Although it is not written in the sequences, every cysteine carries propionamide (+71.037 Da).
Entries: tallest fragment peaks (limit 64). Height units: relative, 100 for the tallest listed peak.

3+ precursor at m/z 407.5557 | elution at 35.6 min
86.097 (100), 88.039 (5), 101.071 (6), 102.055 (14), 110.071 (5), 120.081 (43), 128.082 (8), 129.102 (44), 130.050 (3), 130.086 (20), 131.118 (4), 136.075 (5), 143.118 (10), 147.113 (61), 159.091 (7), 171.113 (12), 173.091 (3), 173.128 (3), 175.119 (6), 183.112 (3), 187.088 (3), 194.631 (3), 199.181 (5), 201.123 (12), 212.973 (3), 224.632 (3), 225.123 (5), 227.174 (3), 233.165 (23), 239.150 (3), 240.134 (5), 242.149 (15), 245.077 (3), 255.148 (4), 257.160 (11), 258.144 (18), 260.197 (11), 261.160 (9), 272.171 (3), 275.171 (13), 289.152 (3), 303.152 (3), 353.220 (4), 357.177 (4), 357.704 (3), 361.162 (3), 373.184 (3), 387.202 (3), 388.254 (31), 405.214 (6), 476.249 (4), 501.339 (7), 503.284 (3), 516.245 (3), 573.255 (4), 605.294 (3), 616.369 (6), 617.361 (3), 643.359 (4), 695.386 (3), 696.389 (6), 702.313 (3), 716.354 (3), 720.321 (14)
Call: FKEAEDIIQK (prob. 0.99)
Calculated mass: 1219.6449 Da
Share of listed intensity explained: 69%
Cleavages seen: 7 of 9
From protein: Solute carrier family 22 member 4 (SLC22A4, E1BEU0)
Position in protein: 290-299
Precursor neutral mass: 1219.645 Da
Marked peaks:
147.11: y1
275.17: y2
388.25: y3
194.63: y3^2
501.34: y4
616.37: y5
405.21: b3
476.25: b4
605.29: b5
303.15: b5^2
720.32: b6
129.10: y1-H2O
130.09: y1-NH3
257.16: y2-H2O
258.14: y2-NH3
387.20: b3-H2O
702.31: b6-H2O
199.18: internal II-CO
227.17: internal II
242.15: internal IQ
245.08: internal ED
86.10: Imm-L/I
88.04: Imm-D
101.07: Imm-Q
102.06: Imm-E
120.08: Imm-F

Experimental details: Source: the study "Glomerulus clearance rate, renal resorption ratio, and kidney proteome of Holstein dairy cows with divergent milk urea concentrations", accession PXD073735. This sample is of Bos taurus origin. enzyme=trypsin. Instrument of acquisition: Q Exactive HF.